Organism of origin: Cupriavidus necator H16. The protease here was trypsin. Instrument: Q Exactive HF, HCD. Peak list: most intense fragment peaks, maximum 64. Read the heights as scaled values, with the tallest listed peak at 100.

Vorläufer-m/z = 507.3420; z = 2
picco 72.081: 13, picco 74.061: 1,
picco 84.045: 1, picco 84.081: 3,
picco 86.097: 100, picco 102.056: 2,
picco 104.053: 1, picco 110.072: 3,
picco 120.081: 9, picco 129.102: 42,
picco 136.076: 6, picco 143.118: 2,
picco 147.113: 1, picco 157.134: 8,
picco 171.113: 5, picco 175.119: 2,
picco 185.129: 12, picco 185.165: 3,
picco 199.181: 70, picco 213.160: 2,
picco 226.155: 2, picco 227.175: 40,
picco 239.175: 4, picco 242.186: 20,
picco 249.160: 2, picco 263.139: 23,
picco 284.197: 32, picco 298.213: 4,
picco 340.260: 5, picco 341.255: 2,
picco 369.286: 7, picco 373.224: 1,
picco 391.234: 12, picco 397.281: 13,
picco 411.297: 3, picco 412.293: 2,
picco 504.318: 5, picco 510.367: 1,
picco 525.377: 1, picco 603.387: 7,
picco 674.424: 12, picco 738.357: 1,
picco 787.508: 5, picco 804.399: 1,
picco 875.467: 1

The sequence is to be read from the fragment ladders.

The 2+ precursor ion, m/z 507.3420, has neutral mass 1012.669 Da.

Take water plus a proton (19.018) as the start and read the y series from the C-terminus:
y2 263.139: +244.121 = possibly F + P, or L/I + M (order not shown)
y3 391.234: +128.095 = K
y4 504.318: +113.084 = L/I
y5 603.387: +99.069 = V
y6 674.424: +71.037 = A
y7 787.508: +113.084 = L/I
Intact peptide (MH+) less the final y ion: 226.17 = tentatively L/I + L/I

Reading from the N-terminal end, the b series starts at a proton (1.007):
b2 227.175: +226.168 = tentatively L/I + L/I
b3 340.260: +113.085 = L/I
b4 411.297: +71.037 = A
b5 510.367: +99.070 = V

From these steps alone: <226.168>LAVLK<244.121>. Read L as L or I.

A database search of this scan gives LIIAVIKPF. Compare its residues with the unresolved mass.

226.168 = LI (calculated 226.168)
244.121 = PF (calculated 244.121)
The whole peptide comes to 1012.668 Da, against 1012.669 measured.

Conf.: almost certain, 99%
Peak labels: immonium V (72.08); immonium K-NH3 (84.08); immonium L/I (86.10); immonium F (120.08); internal-AV-CO (143.12); internal-IA-CO (157.13); internal-AV (171.11); internal-IA (185.13); internal-VI-CO (185.17); a2 (199.18); internal-VI (213.16); internal-KP (226.16); b2 (227.18); internal-IK (242.19); y2 (263.14); internal-IAV (284.20); internal-IIA (298.21); b3 (340.26); internal-VIK (341.26); y3-H2O (373.22); y3 (391.23); internal-IIAV (397.28); b4 (411.30); internal-AVIK (412.29); y4 (504.32); b5 (510.37); y5 (603.39); y6 (674.42); y7 (787.51)